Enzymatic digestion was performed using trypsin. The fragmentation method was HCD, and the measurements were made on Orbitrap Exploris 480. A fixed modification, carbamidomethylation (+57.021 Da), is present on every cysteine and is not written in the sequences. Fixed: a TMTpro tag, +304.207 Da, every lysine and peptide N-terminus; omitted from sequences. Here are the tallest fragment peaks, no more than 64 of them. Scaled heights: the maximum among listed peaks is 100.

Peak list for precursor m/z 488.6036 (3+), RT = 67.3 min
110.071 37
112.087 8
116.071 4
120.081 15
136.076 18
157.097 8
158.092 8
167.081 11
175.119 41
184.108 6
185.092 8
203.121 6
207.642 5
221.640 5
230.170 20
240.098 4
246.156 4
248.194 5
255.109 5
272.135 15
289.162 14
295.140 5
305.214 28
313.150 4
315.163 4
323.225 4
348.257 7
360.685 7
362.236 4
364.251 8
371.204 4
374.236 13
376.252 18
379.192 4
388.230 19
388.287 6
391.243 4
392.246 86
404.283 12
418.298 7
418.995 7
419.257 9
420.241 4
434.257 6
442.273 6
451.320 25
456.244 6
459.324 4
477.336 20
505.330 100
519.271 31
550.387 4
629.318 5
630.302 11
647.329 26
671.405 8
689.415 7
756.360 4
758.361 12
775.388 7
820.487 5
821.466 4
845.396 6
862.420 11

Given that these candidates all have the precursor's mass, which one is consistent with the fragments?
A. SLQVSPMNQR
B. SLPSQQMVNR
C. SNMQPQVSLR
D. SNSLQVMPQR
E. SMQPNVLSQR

B = SLPSQQMVNR. Matches among the b and y ions: 3 for A, 10 for B, 2 for C, 2 for D and 2 for E.

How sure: 99%
Peak identities: y(1)+ (175.119), y(2)+ (289.162), y(3)+ (388.230), y(4)+ (519.271), y(5)+ (647.329), y(6)+ (775.388), y(7)+ (862.420), b(1)+ (392.246), b(2)+ (505.330), b(4)+ (689.415), y(1)-NH3+ (158.092), y(2)-NH3+ (272.135), y(3)-NH3+ (371.204), y(5)-NH3+ (630.302), y(6)-NH3+ (758.361), y(7)-NH3+ (845.396), b(4)-H2O+ (671.405), a(1)+ (364.251), a(2)+ (477.336), internal PS-CO (157.097), internal PS-H2O (167.081), internal PS (185.092), internal PSQ-H2O (295.140), internal PSQ (313.150), imm. R-NH3 (112.087), tag ion (305.214)